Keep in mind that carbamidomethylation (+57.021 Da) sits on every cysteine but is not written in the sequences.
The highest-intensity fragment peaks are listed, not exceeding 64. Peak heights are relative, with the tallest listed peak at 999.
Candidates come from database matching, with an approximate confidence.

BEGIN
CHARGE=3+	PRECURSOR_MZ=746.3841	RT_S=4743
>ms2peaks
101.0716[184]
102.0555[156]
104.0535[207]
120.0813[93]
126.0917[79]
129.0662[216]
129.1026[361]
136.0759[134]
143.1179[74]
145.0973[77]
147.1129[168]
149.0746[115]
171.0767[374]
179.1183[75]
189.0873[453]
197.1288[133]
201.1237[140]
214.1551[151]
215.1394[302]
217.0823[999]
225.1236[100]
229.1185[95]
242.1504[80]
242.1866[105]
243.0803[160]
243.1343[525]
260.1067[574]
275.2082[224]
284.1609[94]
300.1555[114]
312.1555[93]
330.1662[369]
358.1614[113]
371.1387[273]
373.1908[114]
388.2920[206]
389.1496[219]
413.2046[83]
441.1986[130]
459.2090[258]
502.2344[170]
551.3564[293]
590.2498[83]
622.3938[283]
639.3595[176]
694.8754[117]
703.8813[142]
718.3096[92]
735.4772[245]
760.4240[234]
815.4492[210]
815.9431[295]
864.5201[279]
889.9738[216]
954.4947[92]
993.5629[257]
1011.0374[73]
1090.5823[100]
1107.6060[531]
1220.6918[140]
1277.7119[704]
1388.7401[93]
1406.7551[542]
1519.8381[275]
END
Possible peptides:
1) TDLEMQIEGLNEELAYLKK [very strong, 99%]
Formula: C98H161N23O34S; Theoretical neutral mass: 2236.1297 Da; Precursor error: +0.3 ppm; Intensity explained: 89%; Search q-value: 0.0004; From protein: Keratin, type I cytoskeletal 15 (KRT15, P19012); Protein's organism: Homo sapiens; Measured neutral mass: 2236.130 Da; Residues the ladder does not order: T1-D2
Labelled peaks:
101.07  imm(Q)
102.06  imm(E)
104.05  imm(M)
129.10  y1-H2O+
136.08  imm(Y)
147.11  y1+
189.09  a2+
201.12  internal DL-CO
214.16  internal QI-CO
215.14  internal LE-CO
217.08  b2+
225.12  internal LE-H2O
229.12  internal DL
242.15  internal QI
242.19  internal LK
243.13  internal LE
260.11  internal MQ
275.21  y2+
300.16  internal IEG
312.16  b3-H2O+
330.17  b3+
358.16  internal DLE
371.14  internal EMQ-H2O
373.19  internal MQI
388.29  y3+
389.15  internal EMQ
441.20  b4-H2O+
459.21  b4+
502.23  internal LEMQ
551.36  y4+
590.25  b5+
622.39  y5+
639.36  y11++
694.88  y12-H2O++
703.88  y12++
718.31  b6+
735.48  y6+
760.42  y13++
815.45  y14-H2O++
815.94  y14-NH3++
864.52  y7+
889.97  y15++
954.49  y16++
993.56  y8+
1011.04  y17++
1090.58  y9-NH3+
1107.61  y9+
1220.69  y10+
1277.71  y11+
1388.74  y12-H2O+
1406.76  y12+
1519.84  y13+

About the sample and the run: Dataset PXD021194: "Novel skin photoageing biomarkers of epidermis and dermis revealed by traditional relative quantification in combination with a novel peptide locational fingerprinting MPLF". The sample material stems from Homo sapiens. Protein digestion was performed with trypsin. Tandem mass spectra were obtained on Q Exactive by means of HCD fragmentation.